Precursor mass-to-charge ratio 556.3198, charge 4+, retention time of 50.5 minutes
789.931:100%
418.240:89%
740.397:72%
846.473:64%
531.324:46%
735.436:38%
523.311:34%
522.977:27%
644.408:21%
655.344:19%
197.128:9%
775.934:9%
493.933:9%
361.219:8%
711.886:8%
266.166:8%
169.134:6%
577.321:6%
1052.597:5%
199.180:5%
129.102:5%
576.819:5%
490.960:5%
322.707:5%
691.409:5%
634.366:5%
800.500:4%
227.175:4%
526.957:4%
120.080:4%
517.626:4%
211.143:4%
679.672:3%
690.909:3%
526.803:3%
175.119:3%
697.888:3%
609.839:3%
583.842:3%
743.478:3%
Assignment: YRVAIAQHLPC(cam)LGVLLGVSR, 90%
Modifications: carbamidomethylation on C11; Elemental formula: C100H168N30O25S; Calculated monoisotopic mass: 2221.2518 Da
Fragment matches: {"175.12": "y1", "361.22": "y3", "418.24": "y4", "531.32": "y5", "266.17": "y5++", "644.41": "y6", "322.71": "y6++", "743.48": "y7", "800.50": "y8", "1052.60": "b9", "526.80": "b9++", "655.34": "b11++", "711.89": "b12++", "740.40": "b13++", "493.93": "b13+++", "789.93": "b14++", "526.96": "b14+++", "846.47": "b15++", "577.32": "y11-NH3++", "199.18": "int LL-CO", "211.14": "int LP", "227.18": "int LL"}

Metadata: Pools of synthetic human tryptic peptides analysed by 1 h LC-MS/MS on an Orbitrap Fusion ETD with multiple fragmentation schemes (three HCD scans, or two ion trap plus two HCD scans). Conditions of this sample: run type: standard. Ion dissociation was performed by HCD. Origin: chemical peptide synthesis.